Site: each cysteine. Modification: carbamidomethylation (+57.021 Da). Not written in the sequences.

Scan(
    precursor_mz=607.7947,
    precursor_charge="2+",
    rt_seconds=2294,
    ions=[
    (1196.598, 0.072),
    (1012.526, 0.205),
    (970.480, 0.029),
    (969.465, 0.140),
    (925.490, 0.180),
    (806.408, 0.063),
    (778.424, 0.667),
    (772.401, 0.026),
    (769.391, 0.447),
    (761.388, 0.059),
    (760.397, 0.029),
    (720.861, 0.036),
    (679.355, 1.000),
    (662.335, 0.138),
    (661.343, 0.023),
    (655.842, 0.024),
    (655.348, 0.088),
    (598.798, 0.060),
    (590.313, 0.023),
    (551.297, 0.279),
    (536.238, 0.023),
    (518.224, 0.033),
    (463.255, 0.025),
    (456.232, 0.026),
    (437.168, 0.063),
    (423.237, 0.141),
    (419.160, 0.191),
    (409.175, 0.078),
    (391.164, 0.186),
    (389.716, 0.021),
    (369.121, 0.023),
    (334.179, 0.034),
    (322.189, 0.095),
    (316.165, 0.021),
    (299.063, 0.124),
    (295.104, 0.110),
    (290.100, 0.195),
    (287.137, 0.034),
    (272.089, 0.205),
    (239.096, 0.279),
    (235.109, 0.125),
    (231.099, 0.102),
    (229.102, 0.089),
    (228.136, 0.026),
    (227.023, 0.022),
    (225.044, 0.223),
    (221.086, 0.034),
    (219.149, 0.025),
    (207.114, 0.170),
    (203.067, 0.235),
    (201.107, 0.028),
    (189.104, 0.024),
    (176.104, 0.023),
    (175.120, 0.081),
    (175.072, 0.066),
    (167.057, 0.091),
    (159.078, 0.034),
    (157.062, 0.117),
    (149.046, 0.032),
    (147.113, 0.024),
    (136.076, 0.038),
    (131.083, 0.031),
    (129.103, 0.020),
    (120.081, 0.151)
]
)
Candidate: SDSFVQQTFR
Reliability: 99%
Alternative assignments: none in contention
Modified residues: none
Chemical formula: C53H79N15O18
Calculated monoisotopic mass: 1213.5728 Da
Share of listed intensity explained: 61%
Residues whose order the peaks leave open: S1-D2
Peak annotations: y1 (175.12); y2 (322.19); y3 (423.24); y4 (551.30); y5 (679.36); y6 (778.42); y6 2+ (389.72); y7 (925.49); y7 2+ (463.26); y8 (1012.53); b2 (203.07); b3 (290.10); b4 (437.17); b5 (536.24); y5-H2O (661.34); y5-NH3 (662.34); b3-H2O (272.09); b4-H2O (419.16); b5-H2O (518.22); a2 (175.07); a4 (409.18); SF-CO internal (207.11); VQ internal (228.14); SF internal (235.11); SFV-H2O internal (316.17); SFV internal (334.18); imm. F (120.08)

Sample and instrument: The sample analysed here came from Homo sapiens. Peptide fragmentation: HCD.